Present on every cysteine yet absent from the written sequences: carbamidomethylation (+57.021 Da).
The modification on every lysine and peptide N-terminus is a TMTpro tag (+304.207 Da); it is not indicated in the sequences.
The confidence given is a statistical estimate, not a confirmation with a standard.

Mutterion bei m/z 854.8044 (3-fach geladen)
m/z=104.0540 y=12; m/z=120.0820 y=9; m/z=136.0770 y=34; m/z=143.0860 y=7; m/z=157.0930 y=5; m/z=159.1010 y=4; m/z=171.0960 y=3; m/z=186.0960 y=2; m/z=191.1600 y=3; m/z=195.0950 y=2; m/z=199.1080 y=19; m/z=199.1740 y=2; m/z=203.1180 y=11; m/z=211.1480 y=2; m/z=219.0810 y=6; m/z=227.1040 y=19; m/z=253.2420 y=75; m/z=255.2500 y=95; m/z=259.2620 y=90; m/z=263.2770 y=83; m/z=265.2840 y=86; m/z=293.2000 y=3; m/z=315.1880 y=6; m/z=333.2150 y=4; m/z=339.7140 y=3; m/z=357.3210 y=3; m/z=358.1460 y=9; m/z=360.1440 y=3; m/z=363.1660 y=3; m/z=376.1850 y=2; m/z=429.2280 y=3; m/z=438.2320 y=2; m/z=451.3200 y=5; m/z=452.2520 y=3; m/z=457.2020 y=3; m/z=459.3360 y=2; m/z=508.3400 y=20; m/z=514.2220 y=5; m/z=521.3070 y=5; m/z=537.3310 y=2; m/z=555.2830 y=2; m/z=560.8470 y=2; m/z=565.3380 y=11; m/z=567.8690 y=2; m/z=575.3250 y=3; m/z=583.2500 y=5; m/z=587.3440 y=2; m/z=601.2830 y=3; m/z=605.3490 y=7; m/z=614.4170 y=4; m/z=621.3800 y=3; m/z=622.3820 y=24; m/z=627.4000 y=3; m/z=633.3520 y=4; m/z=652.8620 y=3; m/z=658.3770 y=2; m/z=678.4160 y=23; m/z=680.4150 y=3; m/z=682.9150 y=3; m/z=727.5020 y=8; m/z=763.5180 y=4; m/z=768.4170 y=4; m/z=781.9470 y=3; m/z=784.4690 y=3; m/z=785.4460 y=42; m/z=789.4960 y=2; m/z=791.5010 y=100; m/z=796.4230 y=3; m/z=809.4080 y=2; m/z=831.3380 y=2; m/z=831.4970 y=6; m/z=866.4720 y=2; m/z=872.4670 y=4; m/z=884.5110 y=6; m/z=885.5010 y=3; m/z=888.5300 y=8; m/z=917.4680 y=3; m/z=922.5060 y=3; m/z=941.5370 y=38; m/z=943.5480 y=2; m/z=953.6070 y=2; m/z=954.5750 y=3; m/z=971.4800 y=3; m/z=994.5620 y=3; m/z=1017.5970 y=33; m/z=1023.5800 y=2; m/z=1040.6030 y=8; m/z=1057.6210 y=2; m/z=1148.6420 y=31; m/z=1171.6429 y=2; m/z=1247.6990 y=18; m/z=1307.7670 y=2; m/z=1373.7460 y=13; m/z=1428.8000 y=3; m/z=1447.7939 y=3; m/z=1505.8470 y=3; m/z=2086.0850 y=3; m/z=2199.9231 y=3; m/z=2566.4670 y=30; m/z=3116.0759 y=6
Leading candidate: M[Oxidation]IILPEMVGSMVGVYNGK
Confidence: high, 99%
Formula: C102[13C]14H194N22[15N]4O31S3 | Monoisotopic mass: 2561.3917 Da | Explained intensity: 37% | Backbone bonds with an ion: 15 of 17 | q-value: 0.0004 | Neutral mass: 2561.391 Da | Termini: one end was not made by the enzyme
Labelled peaks:
mz,ion
451.3200,y1
508.3400,y2
622.3820,y3
785.4460,y4
884.5110,y5
941.5370,y6
1040.6030,y7
1171.6429,y8
452.2520,b1
565.3380,b2
678.4160,b3
791.5010,b4
1017.5970,b6
1148.6420,b7
1247.6990,b8
768.4170,y4-NH3
1023.5800,y7-NH3
614.4170,b3-CH4SO
727.5020,b4-CH4SO
1373.7460,b10-H2O
104.0540,M immonium
136.0770,Y immonium

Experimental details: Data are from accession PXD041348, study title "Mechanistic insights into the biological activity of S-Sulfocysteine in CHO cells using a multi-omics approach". Species sampled: Cricetulus griseus. Experimental condition: run type: fraction series; strain: CHO-K1 GS; material: cells; extract: tryptic peptides, high pH reversed-phase fraction; fraction: fraction 4. Peptides were generated by digestion with trypsin. Instrument = timsTOF Pro.